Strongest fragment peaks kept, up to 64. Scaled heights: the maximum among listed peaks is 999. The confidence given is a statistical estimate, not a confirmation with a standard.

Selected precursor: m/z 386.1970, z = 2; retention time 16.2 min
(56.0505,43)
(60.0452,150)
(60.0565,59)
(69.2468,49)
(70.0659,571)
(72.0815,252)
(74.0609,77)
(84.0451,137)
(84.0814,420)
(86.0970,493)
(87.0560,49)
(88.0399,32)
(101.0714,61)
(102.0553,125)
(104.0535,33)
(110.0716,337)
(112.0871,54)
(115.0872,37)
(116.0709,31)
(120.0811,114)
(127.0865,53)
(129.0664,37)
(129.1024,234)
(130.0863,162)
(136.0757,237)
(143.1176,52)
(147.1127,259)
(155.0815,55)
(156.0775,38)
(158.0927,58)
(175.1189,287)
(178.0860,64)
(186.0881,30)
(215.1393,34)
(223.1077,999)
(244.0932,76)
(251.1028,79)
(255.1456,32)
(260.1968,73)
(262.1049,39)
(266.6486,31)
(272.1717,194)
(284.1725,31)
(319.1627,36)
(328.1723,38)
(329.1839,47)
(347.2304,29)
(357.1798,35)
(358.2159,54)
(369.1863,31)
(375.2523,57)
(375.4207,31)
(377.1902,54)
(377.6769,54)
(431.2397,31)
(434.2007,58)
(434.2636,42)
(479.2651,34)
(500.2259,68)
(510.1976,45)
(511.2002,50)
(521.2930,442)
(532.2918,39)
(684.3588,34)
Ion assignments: [(60.0452, "a(1)+"), (84.0814, "imm. K-NH3"), (86.0970, "imm. L/I"), (129.1024, "y(1)-H2O+"), (130.0863, "y(1)-NH3+"), (136.0757, "imm. Y"), (147.1127, "y(1)+"), (223.1077, "a(2)+"), (244.0932, "SSS-H2O internal"), (251.1028, "b(2)+"), (260.1968, "y(2)+"), (262.1049, "SSS internal"), (347.2304, "y(3)+"), (377.1902, "parent-H2O++"), (434.2636, "y(4)+"), (521.2930, "y(5)+"), (684.3588, "y(6)+")]
Candidate: SYSSSIK
Certainty: 0.99
Modifications: none
Chemical formula: C33H54N8O13
Monoisotopic mass: 770.3810 Da
Cleavages seen: 6 of 6
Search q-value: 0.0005
Measured neutral mass: 770.379 Da

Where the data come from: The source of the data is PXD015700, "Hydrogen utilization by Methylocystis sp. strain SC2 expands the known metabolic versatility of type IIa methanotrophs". Species of origin: Methylocystis hydrogenophila. The study tests whether the type IIa methanotroph Methylocystis sp. strain SC2 can use hydrogen together with methane to raise biomass and protein yield. Cultures were grown at different CH4/O2 ratios with or without added H2, and their proteomes were compared by label-free proteomics. Conditions of this sample: strain: SC2; material: cells. The digesting enzyme was trypsin. Instrument = Q Exactive.